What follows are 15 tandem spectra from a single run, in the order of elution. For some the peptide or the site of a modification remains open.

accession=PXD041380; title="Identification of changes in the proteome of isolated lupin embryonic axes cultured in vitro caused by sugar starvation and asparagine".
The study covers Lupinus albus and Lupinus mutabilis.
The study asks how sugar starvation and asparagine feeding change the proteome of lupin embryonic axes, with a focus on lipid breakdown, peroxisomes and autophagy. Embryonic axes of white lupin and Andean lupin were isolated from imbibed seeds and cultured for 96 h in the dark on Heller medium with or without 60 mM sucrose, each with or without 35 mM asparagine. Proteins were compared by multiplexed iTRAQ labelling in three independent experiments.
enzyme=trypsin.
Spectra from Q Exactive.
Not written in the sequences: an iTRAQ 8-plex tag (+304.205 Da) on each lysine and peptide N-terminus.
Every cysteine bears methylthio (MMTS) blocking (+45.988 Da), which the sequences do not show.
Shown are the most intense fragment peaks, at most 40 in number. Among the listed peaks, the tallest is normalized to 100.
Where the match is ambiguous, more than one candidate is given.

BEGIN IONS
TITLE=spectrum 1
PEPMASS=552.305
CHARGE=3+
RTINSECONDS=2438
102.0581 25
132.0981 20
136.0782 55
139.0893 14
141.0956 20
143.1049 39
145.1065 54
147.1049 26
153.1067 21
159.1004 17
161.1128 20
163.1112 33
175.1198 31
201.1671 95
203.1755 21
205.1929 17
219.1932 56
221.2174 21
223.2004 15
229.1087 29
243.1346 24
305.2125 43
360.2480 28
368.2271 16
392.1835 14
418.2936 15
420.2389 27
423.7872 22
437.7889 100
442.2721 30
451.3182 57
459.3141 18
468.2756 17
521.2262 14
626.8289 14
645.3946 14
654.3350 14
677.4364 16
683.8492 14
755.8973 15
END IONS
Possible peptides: unknown

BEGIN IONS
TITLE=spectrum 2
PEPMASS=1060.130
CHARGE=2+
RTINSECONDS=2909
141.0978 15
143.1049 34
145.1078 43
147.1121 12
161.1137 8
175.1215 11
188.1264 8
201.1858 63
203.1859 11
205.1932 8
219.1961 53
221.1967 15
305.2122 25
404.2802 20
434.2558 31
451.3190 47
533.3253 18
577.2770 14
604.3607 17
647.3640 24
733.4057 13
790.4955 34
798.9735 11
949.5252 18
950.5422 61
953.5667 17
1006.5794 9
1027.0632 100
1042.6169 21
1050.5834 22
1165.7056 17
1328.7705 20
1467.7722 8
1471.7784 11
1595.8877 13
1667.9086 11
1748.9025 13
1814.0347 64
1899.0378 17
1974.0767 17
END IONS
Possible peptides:
1) EVAEKYPEIK as its M+1 isotope - 99%
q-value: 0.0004
Assignments:
305.2122: intact tag
434.2558: b1
451.3190: y1
533.3253: b2
604.3607: b3
733.4057: b4
790.4955: y4
953.5667: y5
1165.7056: b5
1328.7705: b6

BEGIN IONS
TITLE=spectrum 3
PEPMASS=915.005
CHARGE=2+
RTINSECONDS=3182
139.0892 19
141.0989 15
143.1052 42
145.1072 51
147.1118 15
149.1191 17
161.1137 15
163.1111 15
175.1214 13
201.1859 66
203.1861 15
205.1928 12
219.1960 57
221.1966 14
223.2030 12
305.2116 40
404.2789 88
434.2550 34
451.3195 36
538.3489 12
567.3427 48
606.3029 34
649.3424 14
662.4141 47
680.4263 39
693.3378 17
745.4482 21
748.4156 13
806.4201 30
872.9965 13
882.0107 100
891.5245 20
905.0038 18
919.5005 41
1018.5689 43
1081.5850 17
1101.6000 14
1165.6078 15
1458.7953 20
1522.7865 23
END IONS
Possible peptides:
1) EGDSLLVM(+15.99)PNK as its M+2 isotope - 85%
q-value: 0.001
Assignments:
305.2116: intact tag
434.2550: b1
451.3195: y1
606.3029: b3
662.4141: y3
693.3378: b4
745.4482: y4-CH4SO
806.4201: b5
882.0107: precursor-CH4SO++
905.0038: precursor-H2O++
919.5005: b6
1018.5689: b7
1165.6078: b8

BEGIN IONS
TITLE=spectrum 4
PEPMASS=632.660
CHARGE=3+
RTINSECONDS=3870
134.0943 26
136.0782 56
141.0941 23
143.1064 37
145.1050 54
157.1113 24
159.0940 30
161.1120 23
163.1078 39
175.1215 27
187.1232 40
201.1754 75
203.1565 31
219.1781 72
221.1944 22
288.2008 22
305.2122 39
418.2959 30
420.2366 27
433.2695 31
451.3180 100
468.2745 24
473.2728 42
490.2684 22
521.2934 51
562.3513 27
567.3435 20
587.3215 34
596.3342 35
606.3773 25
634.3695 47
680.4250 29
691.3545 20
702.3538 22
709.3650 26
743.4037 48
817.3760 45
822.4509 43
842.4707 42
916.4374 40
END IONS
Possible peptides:
1) QYFVHVDDSVPER as its M+1 isotope - 99%
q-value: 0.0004
Assignments:
136.0782: Imm-Y
175.1215: y1
305.2122: intact tag
433.2695: b1
490.2684: b5++
587.3215: y5
596.3342: b2
702.3538: y6
743.4037: b3
817.3760: y7
842.4707: b4
916.4374: y8

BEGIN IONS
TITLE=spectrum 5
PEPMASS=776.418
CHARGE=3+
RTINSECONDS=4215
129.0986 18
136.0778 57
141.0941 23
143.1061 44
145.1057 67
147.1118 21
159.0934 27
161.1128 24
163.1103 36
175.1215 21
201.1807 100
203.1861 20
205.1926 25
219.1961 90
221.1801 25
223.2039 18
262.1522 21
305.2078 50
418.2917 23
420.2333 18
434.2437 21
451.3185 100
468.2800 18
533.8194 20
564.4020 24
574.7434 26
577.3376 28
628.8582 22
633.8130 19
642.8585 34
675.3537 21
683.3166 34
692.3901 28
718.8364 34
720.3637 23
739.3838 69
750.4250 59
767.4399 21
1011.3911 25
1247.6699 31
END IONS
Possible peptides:
1) EERDTFGPIQVPSDK as its M+1 isotope - 65%
Assignments:
451.3185: y1
675.3537: b9++
739.3838: b10++
750.4250: y4

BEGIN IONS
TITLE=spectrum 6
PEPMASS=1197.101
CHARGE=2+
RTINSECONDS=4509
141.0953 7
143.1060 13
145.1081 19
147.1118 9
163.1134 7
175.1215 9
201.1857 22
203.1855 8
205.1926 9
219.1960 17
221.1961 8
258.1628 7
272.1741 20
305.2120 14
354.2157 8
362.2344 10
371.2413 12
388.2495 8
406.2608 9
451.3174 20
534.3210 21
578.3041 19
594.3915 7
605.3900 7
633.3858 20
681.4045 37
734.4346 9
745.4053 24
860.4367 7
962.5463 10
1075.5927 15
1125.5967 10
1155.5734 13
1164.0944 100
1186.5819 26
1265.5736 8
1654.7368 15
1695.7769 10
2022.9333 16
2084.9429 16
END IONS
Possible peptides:
1) TQVTVEYYNEN(+0.98)GAM(+15.99)VPVR as its M+2 isotope - 90%
Assignments:
175.1215: y1
305.2120: intact tag
354.2157: y3-NH3
371.2413: y3
406.2608: b1
534.3210: b2
605.3900: a3
633.3858: b3
681.4045: y7-CH4SO
734.4346: b4
745.4053: y7
860.4367: y8
962.5463: b6
1125.5967: b7
1164.0944: precursor-CH4SO++

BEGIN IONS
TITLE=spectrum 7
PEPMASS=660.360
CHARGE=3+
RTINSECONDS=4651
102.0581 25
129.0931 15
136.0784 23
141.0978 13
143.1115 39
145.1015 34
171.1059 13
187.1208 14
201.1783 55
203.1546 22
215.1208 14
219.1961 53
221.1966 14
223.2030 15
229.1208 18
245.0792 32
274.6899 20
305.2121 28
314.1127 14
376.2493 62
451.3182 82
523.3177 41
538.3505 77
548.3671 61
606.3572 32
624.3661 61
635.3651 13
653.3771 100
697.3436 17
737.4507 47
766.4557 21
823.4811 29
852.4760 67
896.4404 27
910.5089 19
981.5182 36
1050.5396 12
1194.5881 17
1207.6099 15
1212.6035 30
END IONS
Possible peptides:
1) AFTIDESSGLDSK as its M+1 isotope - 99%
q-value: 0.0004
Assignments:
305.2121: intact tag
376.2493: b1
451.3182: y1
523.3177: b2
538.3505: y2
606.3572: b3-H2O
624.3661: b3
635.3651: y3-H2O
653.3771: y3
737.4507: b4
766.4557: y4
823.4811: y5
852.4760: b5
910.5089: y6
981.5182: b6
1050.5396: b7-H2O
1194.5881: b9-H2O
1212.6035: b9

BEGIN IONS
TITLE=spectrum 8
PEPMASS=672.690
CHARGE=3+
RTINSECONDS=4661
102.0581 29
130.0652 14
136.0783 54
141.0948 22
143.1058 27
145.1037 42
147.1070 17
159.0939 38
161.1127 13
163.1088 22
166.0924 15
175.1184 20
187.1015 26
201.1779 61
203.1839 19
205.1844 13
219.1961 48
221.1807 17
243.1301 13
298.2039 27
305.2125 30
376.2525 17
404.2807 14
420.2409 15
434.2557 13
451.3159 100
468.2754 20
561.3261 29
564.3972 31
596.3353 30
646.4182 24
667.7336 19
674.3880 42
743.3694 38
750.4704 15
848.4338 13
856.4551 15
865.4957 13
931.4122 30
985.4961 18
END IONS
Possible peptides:
1) YAGM(+15.99)LEYDGELK as its M+3 isotope - 99%
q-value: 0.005
Assignments:
136.0783: Imm-Y
305.2125: intact tag
451.3159: y1
468.2754: b1
564.3972: y2
596.3353: b3
743.3694: b4
750.4704: y4
856.4551: b5
865.4957: y5
985.4961: b6

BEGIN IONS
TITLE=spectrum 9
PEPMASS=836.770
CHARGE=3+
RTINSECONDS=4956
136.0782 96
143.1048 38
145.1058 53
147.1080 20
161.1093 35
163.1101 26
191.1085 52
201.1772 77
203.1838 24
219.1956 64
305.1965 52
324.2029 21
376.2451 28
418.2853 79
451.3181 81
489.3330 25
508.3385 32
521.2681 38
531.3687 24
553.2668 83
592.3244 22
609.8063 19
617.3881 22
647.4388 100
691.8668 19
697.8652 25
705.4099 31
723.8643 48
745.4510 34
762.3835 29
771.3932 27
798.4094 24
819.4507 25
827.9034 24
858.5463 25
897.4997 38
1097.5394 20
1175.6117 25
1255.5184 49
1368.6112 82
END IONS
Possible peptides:
1) AM(+15.99)ASTHADILDYPDAYK as its M+2 isotope - 80%
Assignments:
136.0782: Imm-Y
451.3181: y1
553.2668: b8++
609.8063: b9++
723.8643: b11++
897.4997: y5

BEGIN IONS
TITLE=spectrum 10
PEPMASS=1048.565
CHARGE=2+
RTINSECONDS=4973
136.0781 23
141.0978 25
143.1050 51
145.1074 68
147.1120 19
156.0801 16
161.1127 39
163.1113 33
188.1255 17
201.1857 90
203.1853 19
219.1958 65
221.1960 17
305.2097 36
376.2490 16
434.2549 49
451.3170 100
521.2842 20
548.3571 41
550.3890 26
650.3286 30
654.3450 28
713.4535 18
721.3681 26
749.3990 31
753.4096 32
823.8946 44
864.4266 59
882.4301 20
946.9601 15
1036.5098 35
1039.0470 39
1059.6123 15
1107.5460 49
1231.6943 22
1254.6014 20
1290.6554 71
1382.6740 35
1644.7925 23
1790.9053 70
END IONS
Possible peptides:
1) ESEVDTAAFQYVK as its M+1 isotope - 99%
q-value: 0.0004
Assignments:
136.0781: Imm-Y
305.2097: intact tag
434.2549: b1
451.3170: y1
521.2842: b2
550.3890: y2
650.3286: b3
713.4535: y3
749.3990: b4
864.4266: b5
1036.5098: b7
1039.0470: precursor-H2O++
1059.6123: y6
1107.5460: b8
1231.6943: y8
1254.6014: b9
1382.6740: b10
1644.7925: b12

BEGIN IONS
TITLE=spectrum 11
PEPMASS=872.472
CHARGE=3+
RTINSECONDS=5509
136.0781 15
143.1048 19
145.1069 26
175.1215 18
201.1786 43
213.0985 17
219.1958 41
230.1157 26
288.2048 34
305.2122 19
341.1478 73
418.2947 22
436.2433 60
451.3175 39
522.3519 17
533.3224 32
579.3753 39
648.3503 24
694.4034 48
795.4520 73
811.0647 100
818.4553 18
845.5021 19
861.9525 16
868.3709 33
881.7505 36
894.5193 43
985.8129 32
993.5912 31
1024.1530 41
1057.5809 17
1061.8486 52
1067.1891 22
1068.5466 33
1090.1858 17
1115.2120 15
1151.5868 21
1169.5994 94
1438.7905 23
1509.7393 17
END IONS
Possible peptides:
1) VEN(+0.98)GISYTPDQIVVTN(+0.98)GAK - 99%
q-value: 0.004
Assignments:
136.0781: Imm-Y
305.2122: intact tag
341.1478: int PDQ
451.3175: y1
522.3519: y2
533.3224: b2
579.3753: y3
648.3503: b3
694.4034: y4
795.4520: y5
818.4553: b5
894.5193: y6
993.5912: y7
1068.5466: b7
1151.5868: b8-H2O
1169.5994: b8
1509.7393: b11

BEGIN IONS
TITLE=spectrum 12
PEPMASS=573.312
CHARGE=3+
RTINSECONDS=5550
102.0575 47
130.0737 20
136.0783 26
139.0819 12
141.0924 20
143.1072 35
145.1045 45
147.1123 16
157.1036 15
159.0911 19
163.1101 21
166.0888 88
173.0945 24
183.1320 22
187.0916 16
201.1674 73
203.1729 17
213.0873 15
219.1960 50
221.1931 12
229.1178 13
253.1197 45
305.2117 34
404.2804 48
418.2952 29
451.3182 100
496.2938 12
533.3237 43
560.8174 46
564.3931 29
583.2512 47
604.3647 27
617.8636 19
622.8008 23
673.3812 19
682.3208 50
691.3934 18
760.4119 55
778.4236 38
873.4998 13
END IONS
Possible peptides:
1) CEVIDGGELK as its M+1 isotope - 50%
2) LDCSNNRLK as its M+1 isotope - 15%
The evidence is split between these peptides.
Assignments for the leading candidate:
305.2117: intact tag
451.3182: y1
564.3931: y2
583.2512: b2
682.3208: b3

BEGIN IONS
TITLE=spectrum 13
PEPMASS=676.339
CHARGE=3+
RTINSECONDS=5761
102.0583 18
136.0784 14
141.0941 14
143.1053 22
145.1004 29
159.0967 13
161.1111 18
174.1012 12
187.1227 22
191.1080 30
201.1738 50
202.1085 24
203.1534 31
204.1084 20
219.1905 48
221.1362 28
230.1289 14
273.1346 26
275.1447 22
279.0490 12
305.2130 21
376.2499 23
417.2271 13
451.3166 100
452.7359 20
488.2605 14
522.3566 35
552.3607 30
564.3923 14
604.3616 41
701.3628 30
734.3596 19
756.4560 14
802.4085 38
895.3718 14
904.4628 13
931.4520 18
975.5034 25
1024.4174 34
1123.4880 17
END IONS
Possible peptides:
1) NMDDDEVFSFAK as its M+1 isotope - 99%
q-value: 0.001
Assignments:
305.2130: intact tag
451.3166: y1
522.3566: y2
756.4560: y4
895.3718: b5
1024.4174: b6
1123.4880: b7

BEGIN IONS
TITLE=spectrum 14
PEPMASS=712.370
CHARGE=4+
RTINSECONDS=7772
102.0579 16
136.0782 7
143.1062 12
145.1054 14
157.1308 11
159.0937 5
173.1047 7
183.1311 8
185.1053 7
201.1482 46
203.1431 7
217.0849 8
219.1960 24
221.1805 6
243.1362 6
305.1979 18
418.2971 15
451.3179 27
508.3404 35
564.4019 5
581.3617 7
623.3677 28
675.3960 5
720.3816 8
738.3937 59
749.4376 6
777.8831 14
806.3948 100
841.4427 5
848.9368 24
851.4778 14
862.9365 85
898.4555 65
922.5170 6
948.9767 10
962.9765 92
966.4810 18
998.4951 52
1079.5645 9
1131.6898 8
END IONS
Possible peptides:
1) LYMEARPMED(+14.02)GLAEAIDDGK - 50%
2) LYMEAR(+14.02)PMEDGLAEAIDDGK - 25%
3) LYMEARPME(+14.02)DGLAEAIDDGK - 10%
The site of the modification is ambiguous.
Assignments for the leading candidate:
136.0782: Imm-Y
418.2971: b1
451.3179: y1
508.3404: y2
581.3617: b2
623.3677: y3
720.3816: y4-H2O
738.3937: y4
777.8831: b10++
806.3948: b11++
841.4427: b4
851.4778: y5
862.9365: b12++
898.4555: b13++
922.5170: y6
962.9765: b14++
998.4951: b15++

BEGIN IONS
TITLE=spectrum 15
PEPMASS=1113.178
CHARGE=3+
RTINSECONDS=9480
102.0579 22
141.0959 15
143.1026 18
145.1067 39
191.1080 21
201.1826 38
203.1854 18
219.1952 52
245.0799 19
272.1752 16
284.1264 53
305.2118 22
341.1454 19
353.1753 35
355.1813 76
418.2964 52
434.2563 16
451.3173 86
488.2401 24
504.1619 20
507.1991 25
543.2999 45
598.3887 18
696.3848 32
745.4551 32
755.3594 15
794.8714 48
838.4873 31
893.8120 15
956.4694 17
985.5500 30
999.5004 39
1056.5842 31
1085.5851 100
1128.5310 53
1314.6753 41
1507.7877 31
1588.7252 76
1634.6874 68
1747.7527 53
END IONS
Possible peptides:
1) IYDSTDEFDDEIPADCAPQDFFK as its M+2 isotope - 90%
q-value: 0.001
Assignments:
305.2118: intact tag
341.1454: int PQD
418.2964: b1
451.3173: y1
543.2999: y6++
598.3887: y2
696.3848: b3
745.4551: y3
794.8714: y11++
999.5004: b6
1085.5851: y6
1128.5310: b7
1588.7252: y11
1634.6874: b11
1747.7527: b12